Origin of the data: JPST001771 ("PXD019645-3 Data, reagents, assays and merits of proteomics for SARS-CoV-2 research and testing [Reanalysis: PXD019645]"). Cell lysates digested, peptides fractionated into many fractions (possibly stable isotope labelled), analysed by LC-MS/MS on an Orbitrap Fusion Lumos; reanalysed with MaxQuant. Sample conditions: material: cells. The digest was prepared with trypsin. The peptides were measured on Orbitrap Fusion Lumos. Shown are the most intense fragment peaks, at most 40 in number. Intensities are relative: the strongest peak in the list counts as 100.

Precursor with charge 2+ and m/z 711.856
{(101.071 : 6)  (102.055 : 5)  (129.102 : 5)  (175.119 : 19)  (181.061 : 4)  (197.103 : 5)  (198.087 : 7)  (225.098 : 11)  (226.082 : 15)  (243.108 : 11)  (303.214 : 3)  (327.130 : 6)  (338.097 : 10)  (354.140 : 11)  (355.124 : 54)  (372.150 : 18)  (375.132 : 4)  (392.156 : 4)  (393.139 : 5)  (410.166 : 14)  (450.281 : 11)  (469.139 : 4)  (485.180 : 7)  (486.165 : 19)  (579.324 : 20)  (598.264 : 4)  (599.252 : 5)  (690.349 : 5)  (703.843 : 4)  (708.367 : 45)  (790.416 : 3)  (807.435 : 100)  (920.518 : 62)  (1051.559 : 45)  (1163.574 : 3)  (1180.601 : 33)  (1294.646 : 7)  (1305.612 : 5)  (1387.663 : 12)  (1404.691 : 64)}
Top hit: QNEMIVEEFKR
Estimated confidence: 75%
Could also be: QNEMLVEEFKR (25%)
These differ only by I and L, which have the same mass.
Fragment annotation (first sequence): a1 = 101.071, Imm-E = 102.055, y1 = 175.119, b2-H2O = 225.098, b2-NH3 = 226.082, b2 = 243.108, y2 = 303.214, b3-H2O = 354.140, b3-NH3 = 355.124, b3 = 372.150, internal-NEM = 375.132, y3 = 450.281, b4-H2O = 485.180, b4-NH3 = 486.165, y4 = 579.324, b5-H2O = 598.264, b5-NH3 = 599.252, y5-H2O = 690.349, y5 = 708.367, y6 = 807.435, y7 = 920.518, y8 = 1051.559, y9-NH3 = 1163.574, y9 = 1180.601, y10 = 1294.646